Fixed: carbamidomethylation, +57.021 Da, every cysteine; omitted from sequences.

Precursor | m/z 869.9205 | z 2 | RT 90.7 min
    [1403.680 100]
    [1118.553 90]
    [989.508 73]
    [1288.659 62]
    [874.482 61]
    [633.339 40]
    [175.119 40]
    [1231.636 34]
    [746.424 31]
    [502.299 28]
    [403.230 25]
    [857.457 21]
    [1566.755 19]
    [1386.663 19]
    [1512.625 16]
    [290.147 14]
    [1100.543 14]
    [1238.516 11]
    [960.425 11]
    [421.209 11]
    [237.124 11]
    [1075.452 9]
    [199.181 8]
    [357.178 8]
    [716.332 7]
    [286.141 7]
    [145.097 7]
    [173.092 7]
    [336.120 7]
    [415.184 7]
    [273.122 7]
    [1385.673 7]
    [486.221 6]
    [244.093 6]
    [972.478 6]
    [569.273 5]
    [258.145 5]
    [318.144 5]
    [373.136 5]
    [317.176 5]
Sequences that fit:
1. ATYN[Deamidated]GLEDQLMVIDR [very strong]
PTMs: deamidation on N4 | Formula: C74H119N19O27S | Precursor mass error: +1.2 ppm | Matched intensity: 88% | Order not shown by the fragments: A1-T2
Fragment ions: 145.097 = a2; 173.092 = b2; 175.119 = y1; 244.093 = DQ internal; 273.122 = y2-NH3; 286.141 = N[Deamidated]GL internal; 290.147 = y2; 318.144 = b3-H2O; 336.120 = YN[Deamidated]G internal; 357.178 = DQL internal; 373.136 = EDQ internal; 403.230 = y3; 415.184 = N[Deamidated]GLE internal; 486.221 = LEDQ internal; 502.299 = y4; 633.339 = y5; 746.424 = y6; 857.457 = y7-NH3; 874.482 = y7; 972.478 = y8-NH3; 989.508 = y8; 1100.543 = y9-H2O; 1118.553 = y9; 1231.636 = y10; 1288.659 = y11; 1385.673 = y12-H2O; 1386.663 = y12-NH3; 1403.680 = y12; 1566.755 = y13

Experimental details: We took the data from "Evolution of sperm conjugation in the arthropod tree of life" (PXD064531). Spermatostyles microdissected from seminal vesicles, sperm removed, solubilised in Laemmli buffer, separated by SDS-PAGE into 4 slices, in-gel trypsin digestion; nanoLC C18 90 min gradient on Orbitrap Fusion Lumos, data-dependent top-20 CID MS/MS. Sample conditions: organism: Cuerna striata; material: spermatostyles (pooled from several males); extract: SDS-PAGE gel slice, in-gel tryptic digest; fraction: gel slice 3. The digest was prepared with trypsin. Data acquired on Orbitrap Fusion Lumos.